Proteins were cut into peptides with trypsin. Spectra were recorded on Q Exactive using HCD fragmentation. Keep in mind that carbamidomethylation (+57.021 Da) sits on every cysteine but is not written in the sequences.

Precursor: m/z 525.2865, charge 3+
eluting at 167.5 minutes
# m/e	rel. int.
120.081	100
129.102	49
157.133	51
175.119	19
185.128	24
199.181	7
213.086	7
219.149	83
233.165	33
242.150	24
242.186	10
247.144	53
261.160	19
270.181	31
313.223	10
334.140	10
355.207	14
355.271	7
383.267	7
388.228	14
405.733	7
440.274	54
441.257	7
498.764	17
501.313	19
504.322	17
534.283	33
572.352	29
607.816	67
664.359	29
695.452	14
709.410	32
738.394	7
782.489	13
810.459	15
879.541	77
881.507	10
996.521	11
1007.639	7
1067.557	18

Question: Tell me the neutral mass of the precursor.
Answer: Result 1572.838 Da; calc: (m/z − 1.00728) × 3.

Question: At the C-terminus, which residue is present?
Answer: That is arginine (R).

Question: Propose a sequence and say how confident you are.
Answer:
1. VFIFADATHAIAAAR (confidence 0.99)

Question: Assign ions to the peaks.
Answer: imm(F) = 120.081; int. AI-CO = 157.133; y1 = 175.119; int. AI = 185.128; a2 = 219.149; int. FI-CO = 233.165; b2 = 247.144; int. FI = 261.160; int. FAD = 334.140; y7^2 = 355.207; y4 = 388.228; y8^2 = 405.733; y10^2 = 498.764; y5 = 501.313; y11^2 = 534.283; y6 = 572.352; y12^2 = 607.816; y13^2 = 664.359; y7 = 709.410; y8 = 810.459; y10 = 996.521; y11 = 1067.557

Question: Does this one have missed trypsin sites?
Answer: None present.

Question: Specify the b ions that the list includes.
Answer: b2.

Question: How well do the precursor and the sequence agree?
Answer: By calculation the m/z is 525.2877, which means an error of -2.3 ppm.

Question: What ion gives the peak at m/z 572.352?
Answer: The m/z 572.352 peak is y6, meaning the last 6 residues (AIAAAR), charge 1+.